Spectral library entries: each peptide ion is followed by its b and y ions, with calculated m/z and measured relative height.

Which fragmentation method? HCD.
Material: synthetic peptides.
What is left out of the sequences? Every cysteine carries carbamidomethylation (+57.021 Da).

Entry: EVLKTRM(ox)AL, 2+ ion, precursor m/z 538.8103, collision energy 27
BEGIN PEAKS
132.102;6 [y1]
229.118;81 [b2]
342.202;15 [b3]
368.213;30 [y6(2+)]
424.755;100 [y7(2+)]
437.744;8 [b7(2+)]
473.263;42 [b8(2+)]
474.289;34 [y8(2+)]
506.276;20 [y4]
607.323;90 [y5]
735.418;90 [y6]
848.502;79 [y7]
END PEAKS

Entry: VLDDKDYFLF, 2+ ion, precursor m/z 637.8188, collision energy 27
BEGIN PEAKS
166.086;59 [y1]
213.160;25 [b2]
279.170;27 [y2]
328.187;3 [b3]
426.239;2 [y3]
443.214;2 [b4]
498.737;6 [b8(2+)]
555.279;2 [b9(2+)]
571.309;4 [b5]
686.336;6 [b6]
832.424;3 [y6]
849.399;25 [b7]
947.451;5 [y7]
996.467;100 [b8]
1062.478;53 [y8]
1109.551;33 [b9]
1175.562;11 [y9]
END PEAKS

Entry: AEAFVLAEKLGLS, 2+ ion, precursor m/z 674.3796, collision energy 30
BEGIN PEAKS
106.050;2 [y1]
201.087;72 [b2]
219.134;2 [y2]
272.124;100 [b3]
276.155;3 [y3]
419.193;40 [b4]
465.287;2 [y9(2+)]
517.334;20 [y5]
518.261;16 [b5]
631.345;11 [b6]
646.377;31 [y6]
702.382;5 [b7]
717.414;59 [y7]
830.498;79 [y8]
929.567;34 [y9]
1072.604;3 [b10]
1076.635;8 [y10]
1129.625;9 [b11]
1147.672;6 [y11]
END PEAKS

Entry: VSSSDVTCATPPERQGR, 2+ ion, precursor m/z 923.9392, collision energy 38
BEGIN PEAKS
175.119;15 [y1]
187.108;9 [b2]
232.140;6 [y2]
360.199;18 [y3]
470.752;6 [y8(2+)]
476.199;29 [b5]
506.270;6 [y9(2+)]
516.300;15 [y4]
575.267;6 [b6]
586.285;9 [y10(2+)]
636.809;15 [y11(2+)]
686.344;100 [y12(2+)]
743.857;6 [y13(2+)]
787.373;6 [y14(2+)]
830.889;9 [y15(2+)]
839.448;38 [y7]
874.405;12 [y16(2+)]
940.496;6 [y8]
1011.533;9 [y9]
1171.564;6 [y10]
1272.611;9 [y11]
END PEAKS

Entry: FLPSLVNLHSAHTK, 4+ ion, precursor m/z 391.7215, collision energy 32
BEGIN PEAKS
147.113;59 [y1]
248.160;70 [y2]
261.160;51 [b2]
340.677;46 [y6(2+)]
385.219;34 [y3]
397.219;19 [y7(2+)]
435.242;19 [y12(3+)]
445.245;24 [b4]
454.241;55 [y8(2+)]
456.257;27 [y4]
503.775;61 [y9(2+)]
511.295;21 [b9(2+)]
543.289;100 [y5]
560.317;28 [y10(2+)]
603.833;26 [y11(2+)]
680.347;98 [y6]
793.432;29 [y7]
907.474;50 [y8]
1006.543;25 [y9]
END PEAKS